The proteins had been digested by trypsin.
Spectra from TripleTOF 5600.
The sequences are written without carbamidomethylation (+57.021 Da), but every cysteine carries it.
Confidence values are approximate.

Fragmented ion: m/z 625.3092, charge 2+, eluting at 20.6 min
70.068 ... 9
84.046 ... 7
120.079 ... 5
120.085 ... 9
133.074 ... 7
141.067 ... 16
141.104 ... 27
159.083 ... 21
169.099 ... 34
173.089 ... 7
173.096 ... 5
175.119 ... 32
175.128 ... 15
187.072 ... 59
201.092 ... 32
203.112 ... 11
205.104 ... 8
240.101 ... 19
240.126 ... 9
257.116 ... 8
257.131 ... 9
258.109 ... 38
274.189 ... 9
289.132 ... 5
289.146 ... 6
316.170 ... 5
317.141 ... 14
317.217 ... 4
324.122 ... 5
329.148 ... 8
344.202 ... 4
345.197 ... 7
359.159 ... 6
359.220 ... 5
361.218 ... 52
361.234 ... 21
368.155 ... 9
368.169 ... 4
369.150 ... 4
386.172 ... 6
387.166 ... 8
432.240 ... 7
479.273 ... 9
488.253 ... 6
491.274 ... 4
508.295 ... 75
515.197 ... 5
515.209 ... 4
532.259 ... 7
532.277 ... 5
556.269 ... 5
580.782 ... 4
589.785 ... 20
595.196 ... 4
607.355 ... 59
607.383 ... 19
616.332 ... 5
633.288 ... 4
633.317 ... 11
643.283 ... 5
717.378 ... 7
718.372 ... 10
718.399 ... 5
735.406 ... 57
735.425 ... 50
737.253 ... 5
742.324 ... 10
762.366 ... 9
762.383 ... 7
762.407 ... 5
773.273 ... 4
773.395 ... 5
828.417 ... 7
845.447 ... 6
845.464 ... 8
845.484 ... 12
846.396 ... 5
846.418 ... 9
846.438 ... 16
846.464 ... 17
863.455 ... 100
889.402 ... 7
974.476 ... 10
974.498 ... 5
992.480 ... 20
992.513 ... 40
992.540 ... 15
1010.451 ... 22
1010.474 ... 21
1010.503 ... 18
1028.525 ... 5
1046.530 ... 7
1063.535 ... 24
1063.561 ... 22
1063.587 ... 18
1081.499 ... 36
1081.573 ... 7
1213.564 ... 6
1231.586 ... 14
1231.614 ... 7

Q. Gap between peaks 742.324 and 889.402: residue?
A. A gap of 147.078 fits phenylalanine (F), residue mass 147.068.

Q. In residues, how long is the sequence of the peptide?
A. 11 amino acid residues.

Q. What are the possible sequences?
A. GEAEQQVFSVR [confident]

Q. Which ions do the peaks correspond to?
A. y4 (508.295), b2 (187.072), y5 (607.355), y6 (735.406), y3 (361.218), y8 (992.513), b3 (258.109), y1 (175.119), y9 (1063.561), b3-H2O (240.101), y7-NH3 (846.438), b7 (742.324), y2 (274.189), y7-H2O (845.464), internal AEQ (329.148), y9-NH3 (1046.530), b8 (889.402), y7++ (432.240), y8-NH3++ (488.253), Imm-F (120.079), y8-H2O (974.498), y9++ (532.277), y6-NH3 (718.399), b5 (515.209)